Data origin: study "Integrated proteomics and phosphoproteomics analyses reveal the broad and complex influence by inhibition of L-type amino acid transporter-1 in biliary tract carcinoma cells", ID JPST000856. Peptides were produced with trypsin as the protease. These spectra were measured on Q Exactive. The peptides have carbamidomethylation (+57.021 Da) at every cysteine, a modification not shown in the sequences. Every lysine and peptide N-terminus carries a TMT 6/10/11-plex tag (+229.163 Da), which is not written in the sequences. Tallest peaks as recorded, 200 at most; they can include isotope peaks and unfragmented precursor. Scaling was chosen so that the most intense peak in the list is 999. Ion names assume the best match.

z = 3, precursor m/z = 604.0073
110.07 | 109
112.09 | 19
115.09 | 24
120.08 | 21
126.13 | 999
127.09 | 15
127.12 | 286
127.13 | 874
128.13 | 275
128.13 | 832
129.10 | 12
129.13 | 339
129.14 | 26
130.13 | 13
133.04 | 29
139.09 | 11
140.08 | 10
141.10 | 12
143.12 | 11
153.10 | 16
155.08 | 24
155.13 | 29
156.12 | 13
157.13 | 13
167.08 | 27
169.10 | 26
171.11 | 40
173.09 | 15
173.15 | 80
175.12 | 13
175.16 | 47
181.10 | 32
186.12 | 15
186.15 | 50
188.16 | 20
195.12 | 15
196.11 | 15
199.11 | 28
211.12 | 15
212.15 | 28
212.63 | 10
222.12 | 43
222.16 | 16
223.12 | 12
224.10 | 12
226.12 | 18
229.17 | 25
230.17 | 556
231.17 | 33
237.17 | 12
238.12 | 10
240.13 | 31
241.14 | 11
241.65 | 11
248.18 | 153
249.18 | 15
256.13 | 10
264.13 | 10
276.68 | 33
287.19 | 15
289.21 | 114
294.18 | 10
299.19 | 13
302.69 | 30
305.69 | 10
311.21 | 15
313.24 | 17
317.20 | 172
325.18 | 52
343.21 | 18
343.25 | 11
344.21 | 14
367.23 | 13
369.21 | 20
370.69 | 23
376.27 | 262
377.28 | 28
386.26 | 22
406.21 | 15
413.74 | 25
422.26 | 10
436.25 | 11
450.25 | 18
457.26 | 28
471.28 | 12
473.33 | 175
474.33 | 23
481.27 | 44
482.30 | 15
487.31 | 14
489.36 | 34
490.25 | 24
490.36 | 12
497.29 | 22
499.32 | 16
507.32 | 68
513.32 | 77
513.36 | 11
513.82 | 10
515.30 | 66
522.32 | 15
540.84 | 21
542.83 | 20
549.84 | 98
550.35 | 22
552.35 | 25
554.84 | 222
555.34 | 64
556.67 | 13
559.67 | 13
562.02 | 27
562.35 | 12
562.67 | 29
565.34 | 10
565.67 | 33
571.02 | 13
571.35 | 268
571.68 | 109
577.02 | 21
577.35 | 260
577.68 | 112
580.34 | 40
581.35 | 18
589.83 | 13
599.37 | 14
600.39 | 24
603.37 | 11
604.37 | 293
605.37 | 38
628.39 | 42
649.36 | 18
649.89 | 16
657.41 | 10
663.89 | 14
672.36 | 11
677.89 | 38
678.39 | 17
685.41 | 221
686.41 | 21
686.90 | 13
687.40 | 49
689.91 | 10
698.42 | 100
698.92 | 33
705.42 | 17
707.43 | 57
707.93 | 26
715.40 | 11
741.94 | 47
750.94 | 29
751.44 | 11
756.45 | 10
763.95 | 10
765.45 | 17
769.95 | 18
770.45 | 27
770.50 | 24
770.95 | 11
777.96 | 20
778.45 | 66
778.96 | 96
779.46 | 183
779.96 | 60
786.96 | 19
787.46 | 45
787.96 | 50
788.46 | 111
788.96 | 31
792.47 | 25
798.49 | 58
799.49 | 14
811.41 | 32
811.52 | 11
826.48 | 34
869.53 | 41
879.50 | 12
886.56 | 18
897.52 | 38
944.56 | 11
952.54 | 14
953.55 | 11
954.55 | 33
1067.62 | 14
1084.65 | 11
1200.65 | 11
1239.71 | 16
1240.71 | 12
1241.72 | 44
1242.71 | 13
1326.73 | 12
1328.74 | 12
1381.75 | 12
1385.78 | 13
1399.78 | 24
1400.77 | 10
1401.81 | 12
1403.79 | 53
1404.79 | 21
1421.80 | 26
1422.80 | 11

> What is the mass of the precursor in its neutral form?
1809.000 Da. Working: subtract the proton mass 1.00728 from the m/z, then multiply by 3.

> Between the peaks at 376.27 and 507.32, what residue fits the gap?
The spacing comes out at 131.05. That corresponds to methionine (M), residue mass 131.04.

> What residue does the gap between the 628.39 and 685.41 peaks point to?
The peaks are 57.02 apart, matching glycine (G) with residue mass 57.02.

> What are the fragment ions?
| m/z | ion |
|---|---|
| 376.27 | y1 +K |
| 507.32 | y2 +M |
| 302.69 | y3²⁺ +P |
| 317.20 | b1 +S |
| 515.30 | b3 +PT |
| 628.39 | b4 +L |
| 685.41 | b5 +G |
| 798.49 | b6 +I |
| 869.53 | b7 +A |
| 513.32 | b8²⁺ +R |
| 687.40 | y4-H3PO4 |
| 422.26 | y5-H3PO4²⁺ |
| 1084.65 | y8-H3PO4 |
| 542.83 | y8-H3PO4²⁺ |
| 599.37 | y9-H3PO4²⁺ |
| 649.89 | y10-H3PO4²⁺ |
| 698.42 | y11-H3PO4²⁺ |
| 497.29 | b3-H2O |
| 554.84 | b9-H3PO4²⁺ |
| 289.21 | a1 |
| 386.26 | a2 |
| 487.31 | a3 |
| 600.39 | a4 |
| 657.41 | a5 |
| 770.50 | a6 |
| 571.35 | precursor-H3PO4³⁺ |
| 369.21 | internal-PTLG |
| 482.30 | internal-PTLGI |
| 112.09 | imm. R-NH3 |
| 230.17 | cleaved tag |
| 126.13 | tag reporter |
| 127.12 | tag reporter |
| 127.13 | tag reporter |
| 128.13 | tag reporter |
| 128.13 | tag reporter |
| 129.13 | tag reporter |
| 129.14 | tag reporter |
| 130.13 | tag reporter |
| 231.17 | cleaved tag isotope |
| 377.28 | y1 isotope |
| 513.82 | b8²⁺ isotope |
| 555.34 | b9-H3PO4²⁺ isotope |
| 571.68 | precursor-H3PO4³⁺ isotope |
| 686.41 | b5 isotope |
| 698.92 | y11-H3PO4²⁺ isotope |
| 799.49 | b6 isotope |

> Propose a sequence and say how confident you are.
SPTLGIART[Phospho]PMK (very high, 99%)

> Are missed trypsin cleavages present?
The number of missed sites is 1: after R8.

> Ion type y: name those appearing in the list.
y1, y2 and y3.